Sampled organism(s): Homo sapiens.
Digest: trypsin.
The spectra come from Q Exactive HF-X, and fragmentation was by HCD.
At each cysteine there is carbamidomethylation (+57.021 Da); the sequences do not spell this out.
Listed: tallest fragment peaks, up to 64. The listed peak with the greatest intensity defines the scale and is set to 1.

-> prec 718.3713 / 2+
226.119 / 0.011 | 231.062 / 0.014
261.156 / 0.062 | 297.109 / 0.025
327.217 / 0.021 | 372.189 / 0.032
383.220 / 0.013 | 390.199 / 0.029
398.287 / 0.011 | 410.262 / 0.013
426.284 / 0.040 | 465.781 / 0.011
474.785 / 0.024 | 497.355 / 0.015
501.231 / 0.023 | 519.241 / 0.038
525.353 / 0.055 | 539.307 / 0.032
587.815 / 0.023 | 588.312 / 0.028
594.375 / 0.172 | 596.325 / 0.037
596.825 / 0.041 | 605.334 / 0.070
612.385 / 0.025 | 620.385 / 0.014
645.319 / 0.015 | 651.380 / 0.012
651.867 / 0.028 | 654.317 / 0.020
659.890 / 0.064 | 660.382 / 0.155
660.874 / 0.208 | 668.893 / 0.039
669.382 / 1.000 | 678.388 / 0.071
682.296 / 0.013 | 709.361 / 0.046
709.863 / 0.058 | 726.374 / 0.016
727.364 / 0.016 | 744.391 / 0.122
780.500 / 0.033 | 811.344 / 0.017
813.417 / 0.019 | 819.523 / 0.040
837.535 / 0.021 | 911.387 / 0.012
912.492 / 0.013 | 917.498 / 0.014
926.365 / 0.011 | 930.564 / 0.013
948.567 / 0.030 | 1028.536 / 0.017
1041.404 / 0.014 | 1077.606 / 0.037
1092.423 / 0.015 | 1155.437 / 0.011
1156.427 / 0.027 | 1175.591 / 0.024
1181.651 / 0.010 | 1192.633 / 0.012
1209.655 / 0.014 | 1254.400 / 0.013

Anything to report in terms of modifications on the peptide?
Yes, it carries phosphorylation on S6.

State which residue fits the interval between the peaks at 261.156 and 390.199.
Difference 129.043, in line with glutamate (E) (residue mass 129.043).

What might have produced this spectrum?
RAVVVS(+79.97)PKEENK
Conf.: 99%

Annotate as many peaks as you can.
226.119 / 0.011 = ? | 231.062 / 0.014 = ?
261.156 / 0.062 = y(2) | 297.109 / 0.025 = ?
327.217 / 0.021 = b(3) | 372.189 / 0.032 = y(3)-H2O
383.220 / 0.013 = ? | 390.199 / 0.029 = y(3)
398.287 / 0.011 = a(4) | 410.262 / 0.013 = b(8)-H3PO4^2
426.284 / 0.040 = b(4) | 465.781 / 0.011 = ?
474.785 / 0.024 = b(9)-H3PO4^2 | 497.355 / 0.015 = a(5)
501.231 / 0.023 = y(4)-H2O | 519.241 / 0.038 = y(4)
525.353 / 0.055 = b(5) | 539.307 / 0.032 = b(10)-H3PO4^2
587.815 / 0.023 = ? | 588.312 / 0.028 = ?
594.375 / 0.172 = b(6)-H3PO4 | 596.325 / 0.037 = b(11)-H3PO4^2
596.825 / 0.041 = b(11)-H3PO4^2 iso1 | 605.334 / 0.070 = ?
612.385 / 0.025 = ? | 620.385 / 0.014 = ?
645.319 / 0.015 = b(11)^2 | 651.380 / 0.012 = ?
651.867 / 0.028 = ? | 654.317 / 0.020 = ?
659.890 / 0.064 = ? | 660.382 / 0.155 = ?
660.874 / 0.208 = ? | 668.893 / 0.039 = ?
669.382 / 1.000 = precursor-H3PO4^2 | 678.388 / 0.071 = ?
682.296 / 0.013 = ? | 709.361 / 0.046 = precursor-H2O^2
709.863 / 0.058 = precursor-NH3^2 | 726.374 / 0.016 = y(6)-H2O
727.364 / 0.016 = y(6)-NH3 | 744.391 / 0.122 = y(6)
780.500 / 0.033 = ? | 811.344 / 0.017 = ?
813.417 / 0.019 = y(7)-H3PO4 | 819.523 / 0.040 = b(8)-H3PO4
837.535 / 0.021 = ? | 911.387 / 0.012 = y(7)
912.492 / 0.013 = y(8)-H3PO4 | 917.498 / 0.014 = b(8)
926.365 / 0.011 = ? | 930.564 / 0.013 = ?
948.567 / 0.030 = b(9)-H3PO4 | 1028.536 / 0.017 = b(9)-H2O
1041.404 / 0.014 = ? | 1077.606 / 0.037 = b(10)-H3PO4
1092.423 / 0.015 = ? | 1155.437 / 0.011 = ?
1156.427 / 0.027 = ? | 1175.591 / 0.024 = b(10)
1181.651 / 0.010 = y(11)-H3PO4 | 1192.633 / 0.012 = ?
1209.655 / 0.014 = ? | 1254.400 / 0.013 = ?

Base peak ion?
The ion observed at m/z 669.382 is precursor-H3PO4^2. It represents the whole peptide after loss of phosphoric acid.

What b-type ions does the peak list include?
b3, b4, b5, b8, b10 and b11.

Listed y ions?
y2, y3, y4, y6 and y7.

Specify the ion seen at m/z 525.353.
The signal at m/z 525.353 is annotated b(5): the first 5 residues (RAVVV), charge 1+.